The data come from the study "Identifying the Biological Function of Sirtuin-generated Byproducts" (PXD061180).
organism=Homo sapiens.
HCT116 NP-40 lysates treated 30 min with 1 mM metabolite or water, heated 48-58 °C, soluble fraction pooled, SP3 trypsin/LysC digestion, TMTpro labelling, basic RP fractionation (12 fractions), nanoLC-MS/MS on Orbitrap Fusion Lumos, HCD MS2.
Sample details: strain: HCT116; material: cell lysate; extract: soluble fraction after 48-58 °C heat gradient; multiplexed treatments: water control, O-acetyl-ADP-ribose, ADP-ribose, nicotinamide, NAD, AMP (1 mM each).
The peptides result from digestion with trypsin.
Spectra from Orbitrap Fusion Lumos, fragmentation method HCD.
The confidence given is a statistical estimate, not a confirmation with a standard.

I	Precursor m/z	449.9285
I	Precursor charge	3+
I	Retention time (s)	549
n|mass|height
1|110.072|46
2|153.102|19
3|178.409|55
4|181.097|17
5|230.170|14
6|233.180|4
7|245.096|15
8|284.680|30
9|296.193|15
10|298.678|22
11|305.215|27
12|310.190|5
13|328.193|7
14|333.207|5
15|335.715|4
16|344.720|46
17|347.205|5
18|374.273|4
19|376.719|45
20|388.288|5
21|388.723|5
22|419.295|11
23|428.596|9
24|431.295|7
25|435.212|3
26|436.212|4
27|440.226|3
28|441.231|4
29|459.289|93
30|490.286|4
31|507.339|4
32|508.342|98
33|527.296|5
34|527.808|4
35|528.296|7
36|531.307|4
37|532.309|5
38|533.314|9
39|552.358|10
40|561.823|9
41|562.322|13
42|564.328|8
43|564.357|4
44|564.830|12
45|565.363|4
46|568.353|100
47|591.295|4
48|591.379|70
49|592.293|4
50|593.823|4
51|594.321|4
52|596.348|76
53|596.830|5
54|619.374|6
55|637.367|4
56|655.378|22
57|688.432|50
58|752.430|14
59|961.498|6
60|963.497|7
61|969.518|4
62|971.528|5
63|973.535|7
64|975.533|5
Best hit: [TMTpro]-PGHPM[Oxidation]GK[TMTpro]
Match confidence: 90%
Mods: a TMTpro tag on the N-terminus, oxidation on M5 and a TMTpro tag on K7 | Molecular formula: C47[13C]14H100N12[15N]4O15S | Calculated mass: 1346.7626 Da | Intensity explained: 69% | Cleavages seen: 4 of 6 | Taxon: Homo sapiens | Measured neutral mass: 1346.764 Da | Order not shown by the fragments: P1-G2, G6-K7
Annotated peaks:
Imm-H	110.072
int. PM[Oxidation]	245.096
y3-CH4SO++	296.193
b3++	298.678
tag ion	305.215
y3++	328.193
y4-CH4SO++	344.720
b4++	347.205
a1	374.273
y4++	376.719
p-CH4SO+++	428.596
a2	431.295
b6-H2O++	440.226
b2	459.289
y2	508.342
a3	568.353
y3-CH4SO	591.379
b3	596.348
y3-H2O	637.367
y3	655.378
y4-CH4SO	688.432
y4	752.430